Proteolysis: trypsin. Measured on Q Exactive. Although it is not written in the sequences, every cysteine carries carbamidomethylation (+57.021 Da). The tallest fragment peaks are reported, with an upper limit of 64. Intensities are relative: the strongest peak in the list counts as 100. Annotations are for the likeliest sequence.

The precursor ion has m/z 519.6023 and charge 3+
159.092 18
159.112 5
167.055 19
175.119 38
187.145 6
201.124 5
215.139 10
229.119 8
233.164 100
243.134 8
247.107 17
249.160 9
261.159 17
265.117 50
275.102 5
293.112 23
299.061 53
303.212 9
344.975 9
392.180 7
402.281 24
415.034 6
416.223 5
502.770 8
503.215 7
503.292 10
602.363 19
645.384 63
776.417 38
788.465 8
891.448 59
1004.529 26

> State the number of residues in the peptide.
Peptide length = 12 residues.

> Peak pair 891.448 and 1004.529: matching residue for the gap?
The gap comes to 113.081. The residue that fits is leucine or isoleucine (L/I), residue mass 113.084.

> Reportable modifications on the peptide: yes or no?
The answer is no.

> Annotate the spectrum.
* 175.119 = y1 +R
* 303.212 = y2 +K
* 402.281 = y3 +V
* 645.384 = y5 +GW
* 776.417 = y6 +M
* 891.448 = y7 +D
* 1004.529 = y8 +L
* 502.770 = y8(2+)
* 261.159 = b2 +FL
* 233.164 = a2
* 201.124 = int. LD-CO
* 215.139 = int. LE-CO
* 229.119 = int. LD
* 243.134 = int. LE
* 265.117 = int. EY-CO
* 275.102 = int. EY-H2O
* 293.112 = int. EY
* 392.180 = int. YLD
* 159.092 = immonium W

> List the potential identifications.
FLEYLDMGWVKR [very strong]

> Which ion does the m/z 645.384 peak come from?
The identity of the m/z 645.384 peak is y5: the last 5 residues (GWVKR), charge 1+.

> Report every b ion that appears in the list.
b2.